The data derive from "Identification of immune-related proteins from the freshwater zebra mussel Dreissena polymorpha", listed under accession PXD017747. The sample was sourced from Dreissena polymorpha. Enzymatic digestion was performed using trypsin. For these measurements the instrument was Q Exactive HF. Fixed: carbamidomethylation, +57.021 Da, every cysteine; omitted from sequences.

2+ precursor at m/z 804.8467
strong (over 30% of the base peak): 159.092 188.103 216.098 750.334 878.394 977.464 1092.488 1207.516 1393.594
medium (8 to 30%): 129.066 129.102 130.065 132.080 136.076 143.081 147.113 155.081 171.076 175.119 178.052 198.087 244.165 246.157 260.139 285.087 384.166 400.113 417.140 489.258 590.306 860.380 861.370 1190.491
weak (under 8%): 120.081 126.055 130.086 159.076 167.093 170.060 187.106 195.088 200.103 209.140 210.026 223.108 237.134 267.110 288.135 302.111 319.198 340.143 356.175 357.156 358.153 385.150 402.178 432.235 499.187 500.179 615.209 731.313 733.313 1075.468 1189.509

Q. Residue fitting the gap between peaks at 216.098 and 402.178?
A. gap=186.080; residue=tryptophan (W); residue mass=186.079

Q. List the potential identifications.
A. NTWDDVQCTGWAR 99%

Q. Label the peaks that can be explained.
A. 159.076 -> internal TG, 159.092 -> immonium W, 175.119 -> y1, 188.103 -> a2, 198.087 -> b2-H2O, 216.098 -> b2, 246.157 -> y2, 260.139 -> internal TW-CO, 288.135 -> internal TW, 302.111 -> internal WD, 384.166 -> b3-H2O, 385.150 -> b3-NH3, 402.178 -> b3, 417.140 -> internal WDD, 432.235 -> y3, 489.258 -> y4, 500.179 -> b4-NH3, 590.306 -> y5, 615.209 -> b5-NH3, 733.313 -> y6-NH3, 750.334 -> y6, 860.380 -> y7-H2O, 861.370 -> y7-NH3, 878.394 -> y7, 977.464 -> y8, 1075.468 -> y9-NH3, 1092.488 -> y9, 1189.509 -> y10-H2O, 1190.491 -> y10-NH3, 1207.516 -> y10, 1393.594 -> y11

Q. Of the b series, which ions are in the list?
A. b2 and b3.

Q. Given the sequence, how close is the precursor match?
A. m/z (calc) = 804.8466; error = +0.1 ppm.

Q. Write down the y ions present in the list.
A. y1, y2, y3, y4, y5, y6, y7, y8, y9, y10 and y11.

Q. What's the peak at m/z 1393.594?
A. Ion y11 is the peak at m/z 1393.594: the last 11 residues (WDDVQCTGWAR), charge 1+.